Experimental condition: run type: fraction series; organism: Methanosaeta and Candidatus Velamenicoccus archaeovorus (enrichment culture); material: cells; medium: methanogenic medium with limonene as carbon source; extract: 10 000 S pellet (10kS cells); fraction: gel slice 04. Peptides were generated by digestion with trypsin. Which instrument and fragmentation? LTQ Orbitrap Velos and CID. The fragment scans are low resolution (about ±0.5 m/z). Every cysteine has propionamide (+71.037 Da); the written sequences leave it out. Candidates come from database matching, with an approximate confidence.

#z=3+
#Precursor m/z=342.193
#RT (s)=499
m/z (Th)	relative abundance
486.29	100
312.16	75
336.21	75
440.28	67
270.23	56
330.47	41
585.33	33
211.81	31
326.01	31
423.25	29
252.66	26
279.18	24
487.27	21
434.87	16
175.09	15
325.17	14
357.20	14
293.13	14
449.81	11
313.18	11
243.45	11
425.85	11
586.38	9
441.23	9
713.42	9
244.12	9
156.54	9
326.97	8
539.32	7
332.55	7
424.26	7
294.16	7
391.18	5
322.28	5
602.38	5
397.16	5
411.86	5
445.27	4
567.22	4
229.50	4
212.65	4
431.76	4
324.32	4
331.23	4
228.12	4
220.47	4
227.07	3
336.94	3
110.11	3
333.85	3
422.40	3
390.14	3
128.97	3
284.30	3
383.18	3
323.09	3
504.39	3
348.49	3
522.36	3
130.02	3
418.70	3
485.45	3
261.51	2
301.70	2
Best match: SRLEVQHR (99%)
Monoisotopic mass: 1023.5574 Da
Matched intensity: 64%
Bonds covered: 5 of 7
Precursor neutral mass: 1023.557 Da
Peak annotations:
ion	m/z
imm. H	110.11
y2++	156.54
y1+	175.09
b2-NH3+	227.07
b4++	243.45
b2+	244.12
y4++	270.23
b5++	293.13
y2+	312.16
parent-H2O+++	336.21
b3+ or b6++	357.20
y6++	391.18
y3-NH3+	423.25
y3-NH3+ isotope	424.26
b7++	425.85
y3+	440.28
y3+ isotope	441.23
b4+	486.29
b4+ isotope	487.27
y4+	539.32
b5+	585.33
b5+ isotope	586.38
b6+	713.42